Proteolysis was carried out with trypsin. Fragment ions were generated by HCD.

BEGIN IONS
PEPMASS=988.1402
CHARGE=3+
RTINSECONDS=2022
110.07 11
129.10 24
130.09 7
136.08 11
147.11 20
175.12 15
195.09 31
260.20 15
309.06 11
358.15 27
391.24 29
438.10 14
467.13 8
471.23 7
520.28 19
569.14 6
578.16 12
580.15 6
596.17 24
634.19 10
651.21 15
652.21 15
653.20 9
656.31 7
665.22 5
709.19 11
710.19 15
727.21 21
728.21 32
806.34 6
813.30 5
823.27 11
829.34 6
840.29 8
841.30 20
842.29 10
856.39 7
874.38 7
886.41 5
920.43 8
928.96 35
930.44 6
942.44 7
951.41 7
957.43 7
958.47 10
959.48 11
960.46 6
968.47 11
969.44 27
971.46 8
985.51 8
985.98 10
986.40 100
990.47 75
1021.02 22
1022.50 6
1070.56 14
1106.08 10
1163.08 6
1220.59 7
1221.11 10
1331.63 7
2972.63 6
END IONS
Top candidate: GGSTGYDNAVALPAGGRGDEEELEKENVK
Certainty: fairly high
PTMs: none; Theoretical neutral mass: 2961.3952 Da; Error: +1.2 ppm; Bonds covered: 9 of 28; Precursor neutral mass: 2961.399 Da; Order taken from the database: G1-Y6, P13-G15, G16-V28
Peak assignments: {"129.10": "y1-H2O", "130.09": "y1-NH3", "136.08": "Y immonium", "147.11": "y1", "928.96": "y17^2+", "985.51": "y18^2+", "1021.02": "y19^2+", "1070.56": "y20^2+", "1106.08": "y21^2+", "1163.08": "y22^2+", "1220.59": "y23^2+", "1331.63": "b15"}